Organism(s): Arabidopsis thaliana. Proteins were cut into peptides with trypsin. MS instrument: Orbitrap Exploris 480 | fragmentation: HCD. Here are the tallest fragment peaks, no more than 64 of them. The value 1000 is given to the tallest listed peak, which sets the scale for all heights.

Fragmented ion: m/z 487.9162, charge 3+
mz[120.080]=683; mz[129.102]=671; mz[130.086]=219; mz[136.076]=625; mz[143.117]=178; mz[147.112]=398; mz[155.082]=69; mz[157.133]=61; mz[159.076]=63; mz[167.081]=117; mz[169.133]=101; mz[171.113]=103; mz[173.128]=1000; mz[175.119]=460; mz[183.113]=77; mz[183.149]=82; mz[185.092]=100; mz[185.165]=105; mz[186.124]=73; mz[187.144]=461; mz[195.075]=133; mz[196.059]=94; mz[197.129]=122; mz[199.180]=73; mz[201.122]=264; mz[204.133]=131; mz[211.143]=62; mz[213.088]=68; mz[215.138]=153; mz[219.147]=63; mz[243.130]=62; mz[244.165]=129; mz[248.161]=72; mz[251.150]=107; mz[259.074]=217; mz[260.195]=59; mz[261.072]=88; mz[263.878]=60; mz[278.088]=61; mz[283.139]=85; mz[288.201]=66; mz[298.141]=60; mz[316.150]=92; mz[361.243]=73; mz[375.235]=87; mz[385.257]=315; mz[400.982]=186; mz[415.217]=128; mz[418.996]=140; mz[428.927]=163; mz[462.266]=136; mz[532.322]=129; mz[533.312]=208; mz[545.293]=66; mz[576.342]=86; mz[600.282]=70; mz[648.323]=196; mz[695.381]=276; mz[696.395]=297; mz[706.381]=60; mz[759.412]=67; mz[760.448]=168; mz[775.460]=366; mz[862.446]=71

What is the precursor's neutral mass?
1460.727 Da, where the mass equals 3 times (m/z − 1.00728).

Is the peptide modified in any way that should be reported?
No.

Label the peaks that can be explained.
m/z 136.076: immonium Y
m/z 175.119: y_1
m/z 243.130: b_4++
m/z 251.150: b_2
m/z 288.201: y_2
m/z 316.150: y_6-NH3++
m/z 375.235: y_3
m/z 462.266: y_4
m/z 533.312: y_5
m/z 600.282: b_5
m/z 648.323: y_6
m/z 862.446: y_8

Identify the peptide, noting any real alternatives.
LHYADLTDASSLR (confidence 99%)

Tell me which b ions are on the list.
b2, b4 and b5.

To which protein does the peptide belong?
GDP-mannose 4,6 dehydratase 2 (MUR1, P93031), residues 87 to 99.